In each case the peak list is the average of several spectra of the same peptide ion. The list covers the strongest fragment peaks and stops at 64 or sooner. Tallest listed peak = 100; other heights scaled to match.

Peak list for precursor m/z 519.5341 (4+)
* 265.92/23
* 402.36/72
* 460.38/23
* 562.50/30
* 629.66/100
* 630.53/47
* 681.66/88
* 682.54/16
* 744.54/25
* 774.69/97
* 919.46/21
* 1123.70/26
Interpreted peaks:
y(5)++ 265.92
y(3)+ 402.36
y(10)++ 562.50
y(6)+ 629.66
y(6)+ isotope 630.53
y(12)++ 681.66
y(7)+ 744.54
y(13)++ 774.69
y(10)+ 1123.70
Leading candidate: TSLILWHTHQNDVGAVRK [0.90]
Mods: none
Calculated mass: 2074.1072 Da
Share of listed intensity explained: 89%
Backbone bonds with an ion: 7 of 17

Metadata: Organism(s): Zea mays. Fragmented using HCD. Fragment m/z values are accurate only to about 0.5.